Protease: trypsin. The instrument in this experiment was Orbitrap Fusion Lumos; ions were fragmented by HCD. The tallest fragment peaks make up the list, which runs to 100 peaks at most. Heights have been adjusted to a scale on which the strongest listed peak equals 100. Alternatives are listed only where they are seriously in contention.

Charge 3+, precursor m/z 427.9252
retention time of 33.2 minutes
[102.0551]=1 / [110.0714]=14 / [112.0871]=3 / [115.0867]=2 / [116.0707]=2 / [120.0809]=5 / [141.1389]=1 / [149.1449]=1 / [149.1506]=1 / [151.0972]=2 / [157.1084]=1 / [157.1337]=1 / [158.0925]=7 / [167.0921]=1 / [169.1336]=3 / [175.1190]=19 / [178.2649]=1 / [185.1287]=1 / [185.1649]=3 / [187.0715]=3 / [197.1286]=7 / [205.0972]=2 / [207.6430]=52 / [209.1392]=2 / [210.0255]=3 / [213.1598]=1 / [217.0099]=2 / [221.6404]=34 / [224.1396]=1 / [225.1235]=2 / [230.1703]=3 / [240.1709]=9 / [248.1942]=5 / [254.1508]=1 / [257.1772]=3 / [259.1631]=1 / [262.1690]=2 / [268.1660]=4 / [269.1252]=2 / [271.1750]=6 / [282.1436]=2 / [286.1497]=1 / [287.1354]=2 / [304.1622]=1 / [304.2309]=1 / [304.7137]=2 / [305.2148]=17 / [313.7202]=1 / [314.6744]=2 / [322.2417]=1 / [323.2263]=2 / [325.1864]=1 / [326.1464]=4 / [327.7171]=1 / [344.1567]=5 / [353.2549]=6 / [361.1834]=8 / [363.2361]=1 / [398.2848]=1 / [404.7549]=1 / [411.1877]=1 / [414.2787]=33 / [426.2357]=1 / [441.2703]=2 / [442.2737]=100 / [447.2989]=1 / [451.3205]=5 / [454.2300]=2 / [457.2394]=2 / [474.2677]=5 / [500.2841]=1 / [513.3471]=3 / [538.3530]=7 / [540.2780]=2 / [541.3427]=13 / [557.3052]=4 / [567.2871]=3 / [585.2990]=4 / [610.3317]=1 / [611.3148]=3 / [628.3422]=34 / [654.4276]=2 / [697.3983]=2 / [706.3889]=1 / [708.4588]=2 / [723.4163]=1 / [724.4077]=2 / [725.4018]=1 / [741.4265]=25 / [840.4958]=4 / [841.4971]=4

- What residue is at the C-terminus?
  Residue: arginine (R).

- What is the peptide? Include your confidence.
  1) [+304.2071]-HVLAT[-18.0106]LGER, probable

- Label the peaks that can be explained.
  m/z 102.0551: imm. E
m/z 110.0714: imm. H
m/z 112.0871: imm. R-NH3
m/z 157.1084: y1-H2O
m/z 157.1337: int. LA-CO
m/z 158.0925: y1-NH3
m/z 169.1336: int. T[-18.0106]L-CO
m/z 175.1190: y1
m/z 185.1287: int. LA
m/z 185.1649: int. VL-CO
m/z 187.0715: int. GE
m/z 197.1286: int. T[-18.0106]L
m/z 213.1598: int. VL
m/z 221.6404: b1^2
m/z 254.1508: int. T[-18.0106]LG
m/z 262.1690: b2-H2O^2
m/z 268.1660: int. LAT[-18.0106]
m/z 271.1750: b2^2
m/z 286.1497: y2-H2O
m/z 287.1354: y2-NH3
m/z 304.1622: y2
m/z 305.2148: whole tag
m/z 314.6744: y6^2
m/z 325.1864: int. AT[-18.0106]LG
m/z 327.7171: b3^2
m/z 344.1567: y3-NH3
m/z 361.1834: y3
m/z 363.2361: b4^2
m/z 404.7549: b5^2
m/z 414.2787: a1
m/z 442.2737: b1
m/z 457.2394: y4-NH3
m/z 474.2677: y4
m/z 513.3471: a2
m/z 540.2780: y5-NH3
m/z 541.3427: b2
m/z 557.3052: y5
m/z 610.3317: y6-H2O
m/z 611.3148: y6-NH3
m/z 628.3422: y6
m/z 654.4276: b3
m/z 723.4163: y7-H2O
m/z 741.4265: y7
m/z 840.4958: y8